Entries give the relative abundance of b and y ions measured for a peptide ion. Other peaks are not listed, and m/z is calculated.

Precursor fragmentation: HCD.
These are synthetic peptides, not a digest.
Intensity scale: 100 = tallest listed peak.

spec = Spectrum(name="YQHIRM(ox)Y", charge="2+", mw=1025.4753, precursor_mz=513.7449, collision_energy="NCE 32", msms={182.081: (5.9, "y1"), 292.129: (33.8, "b2"), 349.690: (11.8, "b5^2"), 368.184: (64.7, "y5^2"), 423.208: (35.3, "b6^2"), 429.188: (35.3, "b3"), 432.213: (20.6, "y6^2"), 485.218: (27.9, "y3"), 598.302: (33.8, "y4"), 698.373: (11.8, "b5"), 735.361: (100.0, "y5"), 863.419: (11.8, "y6")})

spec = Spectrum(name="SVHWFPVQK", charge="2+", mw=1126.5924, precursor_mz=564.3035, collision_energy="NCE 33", msms={147.113: (35.0, "y1"), 187.108: (4.0, "b2"), 275.171: (34.0, "y2"), 324.167: (100.0, "b3"), 329.161: (1.0, "b5^2"), 374.240: (9.0, "y3"), 377.687: (23.0, "b6^2"), 427.221: (1.0, "b7^2"), 471.293: (72.0, "y4"), 510.246: (60.0, "b4"), 520.787: (4.0, "y8^2"), 618.361: (63.0, "y5"), 657.314: (68.0, "b5"), 754.367: (14.0, "b6"), 804.440: (53.0, "y6"), 853.436: (18.0, "b7"), 941.499: (16.0, "y7"), 981.494: (2.0, "b8")})

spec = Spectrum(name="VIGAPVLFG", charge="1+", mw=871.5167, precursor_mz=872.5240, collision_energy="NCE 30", msms={213.160: (18.0, "b2"), 223.108: (8.0, "y2"), 270.181: (50.0, "b3"), 336.192: (33.0, "y3"), 341.218: (35.0, "b4"), 435.260: (1.0, "y4"), 438.271: (62.0, "b5"), 532.313: (100.0, "y5"), 537.340: (50.0, "b6"), 603.350: (5.0, "y6"), 650.424: (15.0, "b7"), 660.372: (1.0, "y7"), 797.492: (6.0, "b8")})

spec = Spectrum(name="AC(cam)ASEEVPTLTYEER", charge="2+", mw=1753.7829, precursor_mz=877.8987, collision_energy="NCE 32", msms={175.119: (4.0, "y1"), 232.075: (17.0, "b2"), 303.112: (8.0, "b3"), 304.162: (5.0, "y2"), 390.144: (3.0, "b4"), 433.204: (2.0, "y3"), 504.753: (1.0, "y8^2"), 519.187: (2.0, "b5"), 596.267: (4.0, "y4"), 648.229: (6.0, "b6"), 697.315: (6.0, "y5"), 747.298: (3.0, "b7"), 810.399: (2.0, "y6"), 911.447: (3.0, "y7"), 1008.500: (100.0, "y8"), 1107.568: (16.0, "y9"), 1236.611: (13.0, "y10"), 1365.653: (6.0, "y11"), 1452.685: (10.0, "y12"), 1523.722: (8.0, "y13")})

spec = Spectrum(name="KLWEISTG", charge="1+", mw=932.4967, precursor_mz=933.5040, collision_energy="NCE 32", msms={177.087: (9.0, "y2"), 242.186: (16.0, "b2"), 377.203: (6.0, "y4"), 428.266: (45.0, "b3"), 557.308: (57.0, "b4"), 670.392: (100.0, "b5"), 692.325: (10.0, "y6"), 757.424: (28.0, "b6"), 858.472: (21.0, "b7")})

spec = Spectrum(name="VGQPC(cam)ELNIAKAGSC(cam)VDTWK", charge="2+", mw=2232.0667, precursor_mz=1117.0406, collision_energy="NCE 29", msms={147.113: (5.0, "y1"), 157.097: (4.0, "b2"), 285.156: (13.0, "b3"), 333.192: (17.0, "y2"), 434.240: (31.0, "y3"), 549.267: (10.0, "y4"), 648.335: (8.0, "y5"), 671.282: (9.0, "b6"), 784.366: (10.0, "b7"), 895.398: (5.0, "y7"), 898.409: (6.0, "b8"), 950.948: (5.0, "b18^2"), 952.419: (27.0, "y8"), 974.966: (100.0, "y17^2"), 1011.493: (15.0, "b9"), 1023.456: (41.0, "y9"), 1067.506: (10.0, "y19^2"), 1082.530: (6.0, "b10"), 1151.551: (22.0, "y10"), 1210.625: (6.0, "b11"), 1222.589: (38.0, "y11"), 1281.662: (7.0, "b12"), 1335.673: (8.0, "y12"), 1449.715: (22.0, "y13"), 1562.800: (13.0, "y14"), 1684.815: (6.0, "b16"), 1948.926: (8.0, "y17")})